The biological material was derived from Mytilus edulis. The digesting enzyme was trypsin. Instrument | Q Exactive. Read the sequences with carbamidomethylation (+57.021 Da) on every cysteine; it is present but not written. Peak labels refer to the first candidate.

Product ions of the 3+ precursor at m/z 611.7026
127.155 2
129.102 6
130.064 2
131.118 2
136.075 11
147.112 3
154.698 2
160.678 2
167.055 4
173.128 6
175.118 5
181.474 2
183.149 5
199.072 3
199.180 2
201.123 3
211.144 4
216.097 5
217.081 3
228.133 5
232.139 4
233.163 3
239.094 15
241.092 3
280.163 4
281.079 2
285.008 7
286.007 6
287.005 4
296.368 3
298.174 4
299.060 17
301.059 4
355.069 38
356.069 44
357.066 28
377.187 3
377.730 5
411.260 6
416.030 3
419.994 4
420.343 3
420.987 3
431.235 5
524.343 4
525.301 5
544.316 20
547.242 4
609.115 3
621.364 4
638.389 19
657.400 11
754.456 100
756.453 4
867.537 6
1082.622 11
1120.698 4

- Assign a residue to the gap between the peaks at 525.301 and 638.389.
  The gap comes to 113.088. The residue that fits is leucine or isoleucine (L/I), residue mass 113.084.

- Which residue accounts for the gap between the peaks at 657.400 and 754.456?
  A residue mass of 97.053, that of proline (P), matches the observed gap of 97.056.

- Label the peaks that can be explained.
  173.128 -> internal SL-CO | 175.118 -> y1+ | 183.149 -> internal LP-CO | 201.123 -> internal SL | 211.144 -> internal LP | 216.097 -> internal SQ | 228.133 -> b2+ | 280.163 -> internal PSL-H2O | 298.174 -> internal PSL | 377.730 -> y6++ | 411.260 -> internal PSLL | 431.235 -> y3+ | 524.343 -> internal PSLLI | 525.301 -> b5+ | 544.316 -> y4+ | 621.364 -> b6-NH3+ | 638.389 -> b6+ | 657.400 -> y5+ | 754.456 -> y6+ | 867.537 -> y7+ | 1082.622 -> y9+

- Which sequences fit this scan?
  INPSLLISQLPLLQQR
Assignment confidence: 0.99

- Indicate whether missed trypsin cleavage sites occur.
  None.

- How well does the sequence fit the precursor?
  That is an error of -1.3 ppm, since the calculated m/z is 611.7034.